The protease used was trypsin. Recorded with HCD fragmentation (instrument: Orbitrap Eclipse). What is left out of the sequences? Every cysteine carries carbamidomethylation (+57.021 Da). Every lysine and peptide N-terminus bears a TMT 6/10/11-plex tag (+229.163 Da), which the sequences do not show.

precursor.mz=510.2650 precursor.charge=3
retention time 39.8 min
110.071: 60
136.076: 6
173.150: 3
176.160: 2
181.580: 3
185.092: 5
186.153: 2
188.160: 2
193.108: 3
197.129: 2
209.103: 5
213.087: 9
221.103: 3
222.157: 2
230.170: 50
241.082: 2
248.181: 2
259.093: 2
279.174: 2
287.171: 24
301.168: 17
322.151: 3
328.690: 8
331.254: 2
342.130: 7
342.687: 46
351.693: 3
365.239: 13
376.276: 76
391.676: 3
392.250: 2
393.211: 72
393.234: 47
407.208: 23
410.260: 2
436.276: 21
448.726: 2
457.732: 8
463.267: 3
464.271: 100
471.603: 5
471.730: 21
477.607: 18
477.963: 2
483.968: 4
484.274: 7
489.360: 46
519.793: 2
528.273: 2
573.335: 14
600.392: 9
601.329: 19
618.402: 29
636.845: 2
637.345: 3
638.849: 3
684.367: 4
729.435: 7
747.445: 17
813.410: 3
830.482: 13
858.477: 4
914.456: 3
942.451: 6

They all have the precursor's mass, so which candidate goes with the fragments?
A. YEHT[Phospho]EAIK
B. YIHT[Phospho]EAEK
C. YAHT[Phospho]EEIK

Answer C: YAHT[Phospho]EEIK. The number of matched b and y ions is 3 for A, 2 for B and 9 for C.

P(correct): 99%
Explained peaks: {"imm. H": 110.07, "imm. Y": 136.08, "int. AH": 209.10, "tag ion": 230.17, "int. EE-H2O": 241.08, "int. EE": 259.09, "b3++": 301.17, "b4-H3PO4++": 342.69, "a1": 365.24, "y1": 376.28, "b4++": 391.68, "b1": 393.23, "b5-H3PO4++": 407.21, "a2": 436.28, "b2": 464.27, "b6-H3PO4++": 471.73, "prec-H3PO4+++": 477.61, "y6-H3PO4++": 484.27, "y2": 489.36, "y7-H3PO4++": 519.79, "b7-H3PO4++": 528.27, "a3": 573.34, "y3-H2O": 600.39, "b3": 601.33, "y3": 618.40, "b4-H3PO4": 684.37, "y4-H2O": 729.44, "y4": 747.45, "b5-H3PO4": 813.41, "y5-H3PO4": 830.48, "b6-H3PO4": 942.45}